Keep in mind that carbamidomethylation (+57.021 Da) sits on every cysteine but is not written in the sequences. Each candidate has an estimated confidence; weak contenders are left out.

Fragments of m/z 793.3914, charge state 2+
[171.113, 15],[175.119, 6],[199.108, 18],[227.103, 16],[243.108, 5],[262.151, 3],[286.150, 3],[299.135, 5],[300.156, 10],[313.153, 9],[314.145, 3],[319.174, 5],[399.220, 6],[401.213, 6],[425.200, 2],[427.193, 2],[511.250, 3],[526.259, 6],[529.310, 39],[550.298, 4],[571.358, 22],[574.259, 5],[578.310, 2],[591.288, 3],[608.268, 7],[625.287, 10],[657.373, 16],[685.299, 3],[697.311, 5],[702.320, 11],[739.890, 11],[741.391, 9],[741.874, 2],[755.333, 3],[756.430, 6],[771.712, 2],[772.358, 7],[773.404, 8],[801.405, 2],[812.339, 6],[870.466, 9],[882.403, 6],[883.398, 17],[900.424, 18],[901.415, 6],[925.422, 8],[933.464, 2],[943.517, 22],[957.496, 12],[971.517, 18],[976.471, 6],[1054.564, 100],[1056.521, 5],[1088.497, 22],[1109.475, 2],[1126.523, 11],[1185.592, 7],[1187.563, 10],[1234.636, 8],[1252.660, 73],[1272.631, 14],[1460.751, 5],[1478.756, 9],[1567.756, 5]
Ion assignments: 171.113: b2; 300.156: b3; 399.220: b4; 697.311: y6; 756.430: b7-H2O; 812.339: y7; 925.422: y8; 1088.497: y9; 1187.563: y10
First choice: VAEVVYIDYGNSEK
Confidence: high
Lower-ranked matches: n/a
Theoretical neutral mass: 1584.7672 Da; Error: +0.7 ppm; Explained intensity: 13%; Backbone bonds with an ion: 7 of 13; From protein: Probable endonuclease LCL3 (SMACR_05033, A0A8S9A2R0); Location: 727-740; Taxon: Sordaria macrospora; Stretches of unproven order: V1-A2, Y9-K14

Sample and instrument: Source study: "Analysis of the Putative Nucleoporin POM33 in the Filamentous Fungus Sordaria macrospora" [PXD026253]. Organism: Sordaria macrospora. Recorded for this sample: material: mycelium; medium: biomalt maize medium (BMM), liquid; time: 3 days growth; extract: anti-TagRFP-T pulldown, in-gel tryptic digest. Enzymatic digestion was performed using trypsin. Instrument of acquisition: Q Exactive HF. Where isotope peaks gave a fragment's charge, it was converted to its singly charged m/z.